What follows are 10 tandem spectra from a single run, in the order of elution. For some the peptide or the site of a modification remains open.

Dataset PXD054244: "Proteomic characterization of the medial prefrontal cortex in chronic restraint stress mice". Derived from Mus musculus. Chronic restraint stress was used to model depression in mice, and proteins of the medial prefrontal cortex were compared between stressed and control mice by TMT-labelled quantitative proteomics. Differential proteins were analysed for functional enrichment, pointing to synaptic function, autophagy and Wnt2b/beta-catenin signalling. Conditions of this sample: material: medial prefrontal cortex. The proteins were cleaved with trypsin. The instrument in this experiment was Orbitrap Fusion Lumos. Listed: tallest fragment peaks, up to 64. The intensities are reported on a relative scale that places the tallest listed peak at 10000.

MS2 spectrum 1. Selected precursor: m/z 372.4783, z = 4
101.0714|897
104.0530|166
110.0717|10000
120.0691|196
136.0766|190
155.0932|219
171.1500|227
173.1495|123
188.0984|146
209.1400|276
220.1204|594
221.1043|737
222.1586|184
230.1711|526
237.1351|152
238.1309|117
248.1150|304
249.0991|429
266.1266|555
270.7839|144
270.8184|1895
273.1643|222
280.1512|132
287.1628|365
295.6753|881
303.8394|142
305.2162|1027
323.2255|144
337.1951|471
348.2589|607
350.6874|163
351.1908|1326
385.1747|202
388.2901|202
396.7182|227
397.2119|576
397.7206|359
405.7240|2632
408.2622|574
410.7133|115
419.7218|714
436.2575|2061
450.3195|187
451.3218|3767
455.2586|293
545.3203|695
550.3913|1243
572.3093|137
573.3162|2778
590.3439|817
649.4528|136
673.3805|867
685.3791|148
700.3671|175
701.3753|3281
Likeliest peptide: [+304.2071]-MHQHVVK[+304.2071]
P(correct): 0.99
Interpreted peaks: 101.0714 -> Imm-Q | 104.0530 -> Imm-M | 110.0717 -> Imm-H | 209.1400 -> internal-HV-CO | 237.1351 -> internal-HV | 238.1309 -> internal-HQ-CO | 266.1266 -> internal-HQ | 280.1512 -> b(4) 3+ | 287.1628 -> b(2) 2+ | 305.2162 -> whole tag | 351.1908 -> b(3) 2+ | 408.2622 -> a(1) | 410.7133 -> b(4)-H2O 2+ | 419.7218 -> b(4) 2+ | 436.2575 -> b(1) | 451.3218 -> y(1) | 545.3203 -> a(2) | 550.3913 -> y(2) | 573.3162 -> b(2) | 673.3805 -> a(3) | 701.3753 -> b(3)

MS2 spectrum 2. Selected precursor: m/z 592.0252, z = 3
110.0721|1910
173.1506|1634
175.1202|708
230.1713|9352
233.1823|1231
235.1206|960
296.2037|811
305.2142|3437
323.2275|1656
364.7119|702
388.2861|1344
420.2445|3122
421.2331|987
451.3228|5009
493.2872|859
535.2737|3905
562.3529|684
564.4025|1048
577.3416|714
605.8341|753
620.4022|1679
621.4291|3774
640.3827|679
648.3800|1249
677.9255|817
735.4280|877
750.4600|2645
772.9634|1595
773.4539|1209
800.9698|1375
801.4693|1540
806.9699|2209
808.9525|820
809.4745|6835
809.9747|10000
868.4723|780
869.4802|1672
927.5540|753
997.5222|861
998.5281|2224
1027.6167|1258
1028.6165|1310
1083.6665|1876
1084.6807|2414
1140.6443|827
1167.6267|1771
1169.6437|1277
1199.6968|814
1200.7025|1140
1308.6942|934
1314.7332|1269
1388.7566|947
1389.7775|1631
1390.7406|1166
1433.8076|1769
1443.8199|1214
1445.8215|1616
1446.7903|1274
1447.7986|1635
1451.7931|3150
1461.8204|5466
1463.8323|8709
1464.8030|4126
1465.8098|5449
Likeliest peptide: [+304.2071]-DDGK[+304.2071]EGLK[+304.2071]
P(correct): 0.99
Interpreted peaks: 305.2142 -> whole tag | 420.2445 -> b(1) | 451.3228 -> y(1) | 535.2737 -> b(2) | 564.4025 -> y(2) | 605.8341 -> b(6) 2+ | 620.4022 -> y(6) 2+ | 621.4291 -> y(3)

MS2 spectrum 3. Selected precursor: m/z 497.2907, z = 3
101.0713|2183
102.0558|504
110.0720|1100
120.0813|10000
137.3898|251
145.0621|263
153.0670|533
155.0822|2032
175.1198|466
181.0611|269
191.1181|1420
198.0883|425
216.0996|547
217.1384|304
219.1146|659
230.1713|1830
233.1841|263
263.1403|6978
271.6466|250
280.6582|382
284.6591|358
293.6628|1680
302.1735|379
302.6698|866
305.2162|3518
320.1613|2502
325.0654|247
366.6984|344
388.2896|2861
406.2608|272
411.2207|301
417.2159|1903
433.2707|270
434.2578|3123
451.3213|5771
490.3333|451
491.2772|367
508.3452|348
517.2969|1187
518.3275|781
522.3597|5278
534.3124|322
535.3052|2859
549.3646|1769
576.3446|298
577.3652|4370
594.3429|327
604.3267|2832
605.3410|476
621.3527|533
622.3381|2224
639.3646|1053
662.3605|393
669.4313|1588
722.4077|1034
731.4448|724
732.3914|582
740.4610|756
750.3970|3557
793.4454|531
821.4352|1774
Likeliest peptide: [+304.2071]-ETSQAFAK[+304.2071]
P(correct): 0.99
Interpreted peaks: 101.0713 -> Imm-Q | 102.0558 -> Imm-E | 120.0813 -> Imm-F | 191.1181 -> internal-AF-CO | 198.0883 -> internal-SQ-H2O | 216.0996 -> internal-SQ | 219.1146 -> internal-AF | 305.2162 -> whole tag | 406.2608 -> a(1) | 434.2578 -> b(1) | 451.3213 -> y(1) | 517.2969 -> b(2)-H2O | 522.3597 -> y(2) | 535.3052 -> b(2) | 594.3429 -> a(3) | 604.3267 -> b(3)-H2O | 622.3381 -> b(3) | 669.4313 -> y(3) | 732.3914 -> b(4)-H2O | 740.4610 -> y(4) | 750.3970 -> b(4) | 821.4352 -> b(5)

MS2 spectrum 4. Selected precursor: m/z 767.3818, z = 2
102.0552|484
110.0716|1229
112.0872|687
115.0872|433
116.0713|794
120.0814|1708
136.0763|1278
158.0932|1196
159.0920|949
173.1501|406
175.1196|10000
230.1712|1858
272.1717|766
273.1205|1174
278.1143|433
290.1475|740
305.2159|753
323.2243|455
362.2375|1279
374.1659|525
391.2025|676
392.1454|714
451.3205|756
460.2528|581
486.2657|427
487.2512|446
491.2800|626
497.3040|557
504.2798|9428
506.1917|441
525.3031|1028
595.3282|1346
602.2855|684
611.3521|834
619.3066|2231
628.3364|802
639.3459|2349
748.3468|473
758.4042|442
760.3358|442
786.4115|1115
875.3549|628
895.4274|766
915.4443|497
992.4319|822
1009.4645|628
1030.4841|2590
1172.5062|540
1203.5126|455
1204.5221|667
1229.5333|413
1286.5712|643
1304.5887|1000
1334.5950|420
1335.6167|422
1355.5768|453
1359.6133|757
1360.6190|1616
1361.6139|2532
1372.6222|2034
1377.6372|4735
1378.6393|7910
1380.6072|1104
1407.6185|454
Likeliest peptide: [+304.2071]-GYNFEDLTDR
P(correct): 0.99
Interpreted peaks: 102.0552 -> Imm-E | 112.0872 -> Imm-R-NH3 | 120.0814 -> Imm-F | 136.0763 -> Imm-Y | 158.0932 -> y(1)-NH3 | 175.1196 -> y(1) | 273.1205 -> y(2)-NH3 | 278.1143 -> internal-YN | 290.1475 -> y(2) | 305.2159 -> whole tag | 362.2375 -> b(1) | 374.1659 -> y(3)-NH3 | 392.1454 -> internal-FED | 486.2657 -> y(4)-H2O | 487.2512 -> y(4)-NH3 | 497.3040 -> a(2) | 504.2798 -> y(4) | 506.1917 -> internal-NFED | 525.3031 -> b(2) | 602.2855 -> y(5)-NH3 | 611.3521 -> a(3) | 619.3066 -> y(5) | 639.3459 -> b(3) | 748.3468 -> y(6) | 786.4115 -> b(4) | 895.4274 -> y(7) | 915.4443 -> b(5) | 992.4319 -> y(8)-NH3 | 1009.4645 -> y(8) | 1030.4841 -> b(6)

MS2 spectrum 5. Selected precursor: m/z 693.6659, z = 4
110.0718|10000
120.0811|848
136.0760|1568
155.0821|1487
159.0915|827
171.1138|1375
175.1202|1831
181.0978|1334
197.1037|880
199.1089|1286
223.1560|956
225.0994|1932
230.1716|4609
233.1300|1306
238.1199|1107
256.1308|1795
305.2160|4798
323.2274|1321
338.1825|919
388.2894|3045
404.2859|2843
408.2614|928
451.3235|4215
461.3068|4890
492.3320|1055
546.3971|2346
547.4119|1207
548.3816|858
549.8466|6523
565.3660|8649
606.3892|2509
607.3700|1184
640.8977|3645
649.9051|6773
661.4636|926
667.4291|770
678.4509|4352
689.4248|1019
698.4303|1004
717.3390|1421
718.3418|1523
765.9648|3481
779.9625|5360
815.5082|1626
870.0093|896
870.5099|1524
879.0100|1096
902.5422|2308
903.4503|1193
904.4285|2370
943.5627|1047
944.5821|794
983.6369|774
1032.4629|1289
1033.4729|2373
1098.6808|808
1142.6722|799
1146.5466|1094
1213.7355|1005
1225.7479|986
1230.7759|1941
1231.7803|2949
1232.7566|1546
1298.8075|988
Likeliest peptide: [+304.2071]-FK[+304.2071]VDLSPYPTISHINK[+304.2071]
P(correct): 0.99
Interpreted peaks: 110.0718 -> Imm-H | 120.0811 -> Imm-F | 136.0760 -> Imm-Y | 171.1138 -> internal-PT-CO | 181.0978 -> internal-PT-H2O | 197.1037 -> internal-SH-CO | 199.1089 -> internal-PT | 225.0994 -> internal-SH | 305.2160 -> whole tag | 338.1825 -> internal-ISH | 408.2614 -> y(4) 2+ | 451.3235 -> y(1) | 492.3320 -> b(3) 2+ | 549.8466 -> b(4) 2+ | 565.3660 -> y(2) | 606.3892 -> b(5) 2+ | 607.3700 -> y(8) 2+ | 640.8977 -> b(6)-H2O 2+ | 649.9051 -> b(6) 2+ | 678.4509 -> y(3) | 689.4248 -> b(7)-H2O 2+ | 698.4303 -> b(7) 2+ | 779.9625 -> b(8) 2+ | 815.5082 -> y(4) | 870.0093 -> b(10)-H2O 2+ | 870.5099 -> b(10)-NH3 2+ | 879.0100 -> b(10) 2+ | 902.5422 -> y(5) | 1098.6808 -> b(4) | 1213.7355 -> y(8) | 1298.8075 -> b(6)

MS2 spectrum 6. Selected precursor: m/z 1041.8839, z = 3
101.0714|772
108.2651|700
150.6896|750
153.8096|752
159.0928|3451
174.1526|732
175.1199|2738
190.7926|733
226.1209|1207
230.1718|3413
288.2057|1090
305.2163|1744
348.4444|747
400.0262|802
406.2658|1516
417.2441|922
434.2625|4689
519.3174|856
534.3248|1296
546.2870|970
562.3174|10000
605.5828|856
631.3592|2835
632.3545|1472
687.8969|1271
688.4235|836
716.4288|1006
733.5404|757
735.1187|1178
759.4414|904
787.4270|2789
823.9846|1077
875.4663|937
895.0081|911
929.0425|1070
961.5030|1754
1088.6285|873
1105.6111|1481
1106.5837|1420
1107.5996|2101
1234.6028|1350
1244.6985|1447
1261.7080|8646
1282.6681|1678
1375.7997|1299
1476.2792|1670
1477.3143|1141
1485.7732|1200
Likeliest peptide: [+304.2071]-EQPQSSSGESWELLPGK[+304.2071]EELER
P(correct): 0.90
Interpreted peaks: 101.0714 -> Imm-Q | 159.0928 -> Imm-W | 175.1199 -> y(1) | 226.1209 -> internal-QP | 305.2163 -> whole tag | 406.2658 -> a(1) | 417.2441 -> y(3) | 434.2625 -> b(1) | 534.3248 -> a(2) | 546.2870 -> y(4) | 562.3174 -> b(2) | 631.3592 -> y(8) 2+ | 687.8969 -> y(9) 2+ | 716.4288 -> internal-PGK[+304.2071]E | 787.4270 -> b(4) | 961.5030 -> b(6) | 1234.6028 -> b(9) | 1244.6985 -> y(8)-NH3 | 1261.7080 -> y(8)

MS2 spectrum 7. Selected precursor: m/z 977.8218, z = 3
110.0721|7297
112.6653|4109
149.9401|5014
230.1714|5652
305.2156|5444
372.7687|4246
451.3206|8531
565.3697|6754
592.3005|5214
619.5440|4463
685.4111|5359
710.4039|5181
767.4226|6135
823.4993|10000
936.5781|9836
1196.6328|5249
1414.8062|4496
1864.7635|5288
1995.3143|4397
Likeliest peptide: [+304.2071]-ELYLLMEEEEMNAQHSDNK[+304.2071]
P(correct): 0.90
Interpreted peaks: 110.0721 -> Imm-H | 305.2156 -> whole tag | 451.3206 -> y(1) | 565.3697 -> y(2) | 710.4039 -> b(3) | 767.4226 -> y(4) | 823.4993 -> b(4) | 936.5781 -> b(5) | 1196.6328 -> b(7)

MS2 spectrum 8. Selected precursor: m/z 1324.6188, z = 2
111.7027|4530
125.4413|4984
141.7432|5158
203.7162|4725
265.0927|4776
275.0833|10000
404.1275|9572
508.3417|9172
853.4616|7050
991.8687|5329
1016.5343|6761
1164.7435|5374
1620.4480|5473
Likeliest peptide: [+42.0106]-MGFC[+57.0215]NGSSRNQQWLSTEDGK[+304.2071]
P(correct): 0.60
Not ruled out: something else (0.40)
Interpreted peaks: 508.3417 -> y(2) | 853.4616 -> y(5)

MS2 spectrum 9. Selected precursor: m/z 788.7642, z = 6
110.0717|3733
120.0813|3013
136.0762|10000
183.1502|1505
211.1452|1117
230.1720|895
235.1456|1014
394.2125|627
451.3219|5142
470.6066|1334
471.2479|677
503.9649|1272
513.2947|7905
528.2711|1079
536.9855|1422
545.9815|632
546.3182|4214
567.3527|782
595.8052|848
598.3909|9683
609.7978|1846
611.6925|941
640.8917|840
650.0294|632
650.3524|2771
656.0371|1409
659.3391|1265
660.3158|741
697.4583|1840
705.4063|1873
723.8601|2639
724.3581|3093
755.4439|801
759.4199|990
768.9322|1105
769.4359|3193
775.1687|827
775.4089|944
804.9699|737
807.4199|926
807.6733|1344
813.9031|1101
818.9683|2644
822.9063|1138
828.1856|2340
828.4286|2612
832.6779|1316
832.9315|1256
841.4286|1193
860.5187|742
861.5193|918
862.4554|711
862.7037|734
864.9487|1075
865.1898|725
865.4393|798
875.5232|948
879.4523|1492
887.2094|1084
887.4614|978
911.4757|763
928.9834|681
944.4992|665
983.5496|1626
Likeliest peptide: [+304.2071]-VMDHPGNYVEPTIVTGLAHDAPIVHQETFAPILYVFK[+304.2071]
P(correct): 0.90
Interpreted peaks: 110.0717 -> Imm-H | 120.0813 -> Imm-F | 136.0762 -> Imm-Y | 183.1502 -> internal-PI-CO | 211.1452 -> internal-PI | 394.2125 -> b(4) 2+ | 451.3219 -> y(1) | 471.2479 -> b(6) 2+ | 528.2711 -> b(7) 2+ | 598.3909 -> y(2) | 609.7978 -> b(8) 2+ | 650.3524 -> b(3) | 659.3391 -> b(9) 2+ | 697.4583 -> y(3) | 723.8601 -> b(10) 2+ | 724.3581 -> b(10) 2+ iso1 | 813.9031 -> b(12)-H2O 2+ | 822.9063 -> b(12) 2+ | 841.4286 -> b(21) 3+ | 860.5187 -> y(4) | 879.4523 -> b(13) 2+ | 911.4757 -> b(23) 3+ | 928.9834 -> b(14) 2+ | 944.4992 -> b(24) 3+

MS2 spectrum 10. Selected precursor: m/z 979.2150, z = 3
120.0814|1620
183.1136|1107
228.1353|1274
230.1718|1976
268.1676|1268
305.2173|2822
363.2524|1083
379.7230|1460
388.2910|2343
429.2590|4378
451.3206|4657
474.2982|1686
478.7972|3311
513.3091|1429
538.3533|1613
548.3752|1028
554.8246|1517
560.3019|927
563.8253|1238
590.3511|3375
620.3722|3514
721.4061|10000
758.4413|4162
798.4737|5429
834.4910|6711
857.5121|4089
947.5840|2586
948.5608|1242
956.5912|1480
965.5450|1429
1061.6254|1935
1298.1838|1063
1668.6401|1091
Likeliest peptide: [+304.2071]-GLDPAVVSTLEALEALSEEQQK[+304.2071]
P(correct): 0.60
Not ruled out: something else (0.40)
Interpreted peaks: 268.1676 -> internal-PAV | 305.2173 -> whole tag | 451.3206 -> y(1) | 590.3511 -> b(3) | 758.4413 -> b(5) | 857.5121 -> b(6)
Probable co-eluting peptide: [+304.2071]-SITDIINIGIGGSDLGPLMVTEALK[+304.2071]PYSK[+304.2071], 4+, precursor 979.57. Ions: 538.3533 -> y(2) | 721.4061 -> b(4) | 798.4737 -> y(4) | 834.4910 -> b(5) | 947.5840 -> b(6) | 1061.6254 -> b(7)